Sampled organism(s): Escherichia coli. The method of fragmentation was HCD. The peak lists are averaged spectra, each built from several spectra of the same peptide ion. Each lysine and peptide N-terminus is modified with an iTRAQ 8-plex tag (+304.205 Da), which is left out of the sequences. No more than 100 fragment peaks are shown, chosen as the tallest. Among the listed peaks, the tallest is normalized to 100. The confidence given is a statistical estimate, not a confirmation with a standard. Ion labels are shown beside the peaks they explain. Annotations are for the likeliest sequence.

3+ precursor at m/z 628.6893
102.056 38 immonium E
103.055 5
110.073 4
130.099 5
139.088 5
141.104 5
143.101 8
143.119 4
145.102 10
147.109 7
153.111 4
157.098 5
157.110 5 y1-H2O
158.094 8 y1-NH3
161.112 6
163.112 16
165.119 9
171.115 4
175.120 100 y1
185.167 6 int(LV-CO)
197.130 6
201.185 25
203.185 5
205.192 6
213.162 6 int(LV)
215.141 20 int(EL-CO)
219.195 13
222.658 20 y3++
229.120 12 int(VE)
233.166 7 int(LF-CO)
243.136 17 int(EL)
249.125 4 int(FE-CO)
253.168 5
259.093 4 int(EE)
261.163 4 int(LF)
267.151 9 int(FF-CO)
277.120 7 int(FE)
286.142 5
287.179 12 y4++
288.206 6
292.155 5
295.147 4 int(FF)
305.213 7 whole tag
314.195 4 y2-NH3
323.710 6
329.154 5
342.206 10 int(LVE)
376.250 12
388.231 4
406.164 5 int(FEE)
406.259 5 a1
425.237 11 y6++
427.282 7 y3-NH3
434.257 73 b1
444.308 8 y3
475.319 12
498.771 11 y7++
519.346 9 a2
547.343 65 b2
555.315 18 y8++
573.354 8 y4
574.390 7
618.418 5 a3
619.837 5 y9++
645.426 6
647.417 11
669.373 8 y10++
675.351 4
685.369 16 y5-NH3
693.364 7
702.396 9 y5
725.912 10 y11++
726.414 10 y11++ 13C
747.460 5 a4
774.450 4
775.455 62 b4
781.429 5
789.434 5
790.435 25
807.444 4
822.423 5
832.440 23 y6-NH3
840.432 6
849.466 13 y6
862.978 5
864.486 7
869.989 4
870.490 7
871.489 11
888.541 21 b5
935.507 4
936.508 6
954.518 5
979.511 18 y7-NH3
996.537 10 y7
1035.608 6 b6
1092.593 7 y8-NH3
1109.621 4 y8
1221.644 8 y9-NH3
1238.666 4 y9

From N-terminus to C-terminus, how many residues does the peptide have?
Peptide length = 12 residues.

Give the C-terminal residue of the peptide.
Residue: arginine (R).

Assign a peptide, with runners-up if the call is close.
ELVELFFEEIRR
Confidence: 99%
Alternatives: -

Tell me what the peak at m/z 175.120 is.
You are looking at y1 at m/z 175.120, which corresponds to the last residue (R), charge 1+.

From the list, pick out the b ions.
b1, b2, b4, b5 and b6.

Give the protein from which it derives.
Integration host factor subunit alpha (ihfA, P0A6X7), residues 25 to 36.